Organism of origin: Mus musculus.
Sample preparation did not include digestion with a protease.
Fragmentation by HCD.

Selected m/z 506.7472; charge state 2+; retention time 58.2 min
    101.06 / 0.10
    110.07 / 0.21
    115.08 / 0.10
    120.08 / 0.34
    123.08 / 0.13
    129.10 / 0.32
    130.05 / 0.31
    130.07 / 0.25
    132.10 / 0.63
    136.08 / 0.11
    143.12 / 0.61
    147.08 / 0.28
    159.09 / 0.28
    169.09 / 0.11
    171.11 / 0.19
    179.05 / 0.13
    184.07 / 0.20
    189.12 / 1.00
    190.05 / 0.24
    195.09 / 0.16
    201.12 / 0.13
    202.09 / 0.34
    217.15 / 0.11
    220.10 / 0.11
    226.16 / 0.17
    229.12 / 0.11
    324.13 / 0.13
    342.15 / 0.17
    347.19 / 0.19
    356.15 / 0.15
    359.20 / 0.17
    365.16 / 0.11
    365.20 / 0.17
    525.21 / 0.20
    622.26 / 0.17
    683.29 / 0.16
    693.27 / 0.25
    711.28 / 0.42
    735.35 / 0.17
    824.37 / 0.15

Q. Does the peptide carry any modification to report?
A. No modification to report.

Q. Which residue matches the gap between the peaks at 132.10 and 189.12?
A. Observed 57.02, residue mass 57.02, matched to glycine (G).

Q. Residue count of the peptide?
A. Its length is 9 residues.

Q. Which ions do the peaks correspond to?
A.
ion	m/z
y1+	132.10
y2+	189.12
b2+	195.09
b3+	324.13
b5+	525.21
b6+	711.28
b6++	356.15
b7+	824.37
y2-H2O+	171.11
b6-H2O+	693.27
a6+	683.29
imm(H)	110.07
imm(W)	159.09

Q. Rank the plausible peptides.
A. GHENSWIGL (99%)

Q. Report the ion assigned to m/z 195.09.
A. m/z 195.09 is assigned as b2+, that is, the first 2 residues (GH), charge 1+.